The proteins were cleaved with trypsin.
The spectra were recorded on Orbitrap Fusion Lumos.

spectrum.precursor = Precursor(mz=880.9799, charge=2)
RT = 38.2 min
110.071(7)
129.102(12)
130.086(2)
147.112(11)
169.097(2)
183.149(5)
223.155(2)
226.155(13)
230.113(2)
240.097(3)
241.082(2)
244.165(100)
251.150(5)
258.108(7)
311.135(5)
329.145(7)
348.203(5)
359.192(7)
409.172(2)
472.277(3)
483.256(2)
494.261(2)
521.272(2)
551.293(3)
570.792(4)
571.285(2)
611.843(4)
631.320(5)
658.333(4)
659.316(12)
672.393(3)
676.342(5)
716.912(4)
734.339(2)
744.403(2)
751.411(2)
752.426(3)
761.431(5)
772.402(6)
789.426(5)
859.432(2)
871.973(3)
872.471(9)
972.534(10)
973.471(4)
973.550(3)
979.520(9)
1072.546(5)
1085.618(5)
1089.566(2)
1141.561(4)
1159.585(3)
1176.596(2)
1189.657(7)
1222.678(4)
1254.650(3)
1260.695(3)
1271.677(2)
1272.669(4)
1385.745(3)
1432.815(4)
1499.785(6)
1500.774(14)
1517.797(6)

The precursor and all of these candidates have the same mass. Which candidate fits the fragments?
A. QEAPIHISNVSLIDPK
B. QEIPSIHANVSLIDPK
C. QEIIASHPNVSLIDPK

QEAPIHISNVSLIDPK, option A.

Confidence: 0.99
Assignments: 110.071 -> H immonium | 129.102 -> y1-H2O+ | 130.086 -> y1-NH3+ | 147.112 -> y1+ | 169.097 -> int AP | 223.155 -> int IH-CO | 226.155 -> y2-H2O+ | 230.113 -> a2+ | 240.097 -> b2-H2O+ | 241.082 -> b2-NH3+ | 244.165 -> y2+ | 251.150 -> int IH | 258.108 -> b2+ | 311.135 -> b3-H2O+ | 329.145 -> b3+ | 348.203 -> int PIH | 359.192 -> y3+ | 409.172 -> b4-NH3+ | 472.277 -> y4+ | 521.272 -> b5-H2O+ | 611.843 -> y11++ | 658.333 -> b6-H2O+ | 659.316 -> b6-NH3+ | 672.393 -> y6+ | 676.342 -> b6+ | 716.912 -> y13++ | 752.426 -> y14++ | 761.431 -> a7+ | 772.402 -> b7-NH3+ | 789.426 -> b7+ | 859.432 -> b8-NH3+ | 871.973 -> prec-H2O++ | 872.471 -> prec-NH3++ | 972.534 -> y9+ | 973.471 -> b9-NH3+ | 1072.546 -> b10-NH3+ | 1085.618 -> y10+ | 1089.566 -> b10+ | 1176.596 -> b11+ | 1222.678 -> y11+ | 1271.677 -> b12-H2O+ | 1272.669 -> b12-NH3+ | 1385.745 -> b13-NH3+ | 1432.815 -> y13+ | 1499.785 -> b14-H2O+ | 1500.774 -> b14-NH3+ | 1517.797 -> b14+